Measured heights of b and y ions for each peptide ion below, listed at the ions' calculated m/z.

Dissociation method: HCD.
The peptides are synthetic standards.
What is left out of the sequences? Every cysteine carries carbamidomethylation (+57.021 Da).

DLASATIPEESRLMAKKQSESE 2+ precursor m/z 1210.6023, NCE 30
(148.060 40) y1
(229.118 401) b2
(235.092 104) y2
(300.155 371) b3
(387.187 273) b4
(458.225 185) b5
(559.272 713) b6
(579.226 193) y5
(672.356 128) b7
(707.321 662) y6
(835.416 202) y7
(874.928 999) y15++
(906.453 206) y8
(921.493 291) b17++
(931.470 189) y16++
(981.994 270) y17++
(985.522 439) b18++
(1017.512 127) y18++
(1029.038 113) b19++
(1037.493 74) y9
(1061.028 139) y19++
(1093.560 321) b20++
(1096.547 164) y20++
(1137.076 264) b21++
(1153.089 450) y21++

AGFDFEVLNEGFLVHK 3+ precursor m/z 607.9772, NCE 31
(129.066 293) b2
(147.113 252) y1
(276.134 200) b3
(284.172 681) y2
(350.711 68) y6++
(383.240 250) y3
(391.161 364) b4
(415.232 45) y7++
(472.253 206) y8++
(496.324 286) y4
(528.795 317) y9++
(538.230 61) b5
(578.330 338) y10++
(642.851 350) y11++
(667.272 207) b6
(700.414 755) y6
(716.385 681) y12++
(766.341 184) b7
(773.899 636) y13++
(829.457 390) y7
(847.433 166) y14++
(875.944 299) y15++
(879.425 62) b8
(943.500 999) y8
(1056.584 659) y9
(1155.652 298) y10
(1284.695 93) y11

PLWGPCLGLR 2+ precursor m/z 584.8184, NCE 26
(175.119 25) y1
(211.144 499) b2
(345.224 32) y3
(358.200 59) y6++
(386.710 14) y7++
(397.223 187) b3
(454.245 192) b4
(458.309 7) y4
(479.750 505) y8++
(536.292 80) y9++
(618.339 8) y5
(715.392 313) y6
(772.413 668) y7
(824.412 15) b7
(958.493 999) y8
(994.518 9) b9
(1071.577 115) y9

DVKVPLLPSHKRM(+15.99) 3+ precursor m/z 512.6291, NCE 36
(166.053 85) y1
(215.103 73) b2
(270.163 15) b5++
(294.158 78) y4++
(322.154 45) y2
(326.705 6) b6++
(337.674 43) y5++
(343.198 86) b3
(386.200 500) y6++
(442.266 356) b4
(442.742 200) y7++
(450.249 101) y3
(499.284 44) y8++
(539.319 117) b5
(547.811 999) y9++
(587.308 69) y4
(597.345 195) y10++
(652.403 188) b6
(661.392 77) y11++
(674.340 88) y5
(765.487 49) b7
(771.393 595) y6
(884.477 47) y7
(997.561 21) y8
(1094.614 31) y9

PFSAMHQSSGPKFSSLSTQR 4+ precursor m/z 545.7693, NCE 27
(175.119 177) y1
(245.128 196) b2
(336.152 129) b6++
(400.181 177) b7++
(404.225 69) y3
(468.224 98) b13+++
(491.257 460) y4
(526.245 105) b15+++
(534.238 166) b5
(593.293 164) y16+++
(604.325 181) y11++
(628.298 96) b12++
(645.983 999) y18+++
(691.357 685) y13++
(691.373 685) y6
(695.006 554) y19+++
(755.386 253) y14++
(925.474 125) y8

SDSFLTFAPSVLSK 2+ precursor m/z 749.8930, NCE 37
(147.113 84) y1
(203.066 525) b2
(234.145 259) y2
(290.098 558) b3
(347.229 374) y3
(437.167 84) b4
(446.297 140) y4
(533.329 64) y5
(550.251 29) b5
(630.382 999) y6
(651.298 16) b6
(701.419 394) y7
(798.367 4) b7
(848.488 254) y8
(949.535 348) y9
(1062.619 111) y10
(1209.688 13) y11
(1296.720 5) y12